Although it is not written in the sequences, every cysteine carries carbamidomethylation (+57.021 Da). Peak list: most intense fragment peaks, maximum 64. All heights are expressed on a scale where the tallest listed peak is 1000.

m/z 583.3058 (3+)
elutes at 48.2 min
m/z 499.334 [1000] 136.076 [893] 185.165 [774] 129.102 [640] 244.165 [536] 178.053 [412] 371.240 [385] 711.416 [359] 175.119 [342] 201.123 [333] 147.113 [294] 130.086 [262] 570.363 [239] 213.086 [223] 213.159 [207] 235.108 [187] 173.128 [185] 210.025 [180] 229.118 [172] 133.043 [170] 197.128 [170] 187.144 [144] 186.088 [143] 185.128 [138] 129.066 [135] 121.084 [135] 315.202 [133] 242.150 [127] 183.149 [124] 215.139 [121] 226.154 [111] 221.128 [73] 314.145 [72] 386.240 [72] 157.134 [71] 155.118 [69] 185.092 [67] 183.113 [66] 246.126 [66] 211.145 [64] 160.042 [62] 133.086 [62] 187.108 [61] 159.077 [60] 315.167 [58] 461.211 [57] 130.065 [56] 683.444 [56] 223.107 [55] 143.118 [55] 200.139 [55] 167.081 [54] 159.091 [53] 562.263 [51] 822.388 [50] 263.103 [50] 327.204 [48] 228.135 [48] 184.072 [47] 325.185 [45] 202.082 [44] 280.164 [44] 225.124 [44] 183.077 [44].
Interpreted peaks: y1-H2O at 129.102, y1-NH3 at 130.086, y1 at 147.113, b3-H2O at 184.072, b3 at 202.082, y2-H2O at 226.154, y2 at 244.165, y3 at 315.202, y4 at 386.240, y6 at 570.363, y7 at 683.444, b8 at 822.388
First choice: SGGQIMTFDQLALAAPK - 75%; or AGGQIM(ox)TFDQLALAAPK - 15%

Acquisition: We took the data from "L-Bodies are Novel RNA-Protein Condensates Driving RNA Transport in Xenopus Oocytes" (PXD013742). Material from Xenopus laevis was analysed. Sample details: material: oocyte lysate, cross-linked, size-exclusion void-volume fractions; time: stage II oocyte; treatment: control IgG immunoprecipitation. Protease for the digest: trypsin. Data were collected on Q Exactive.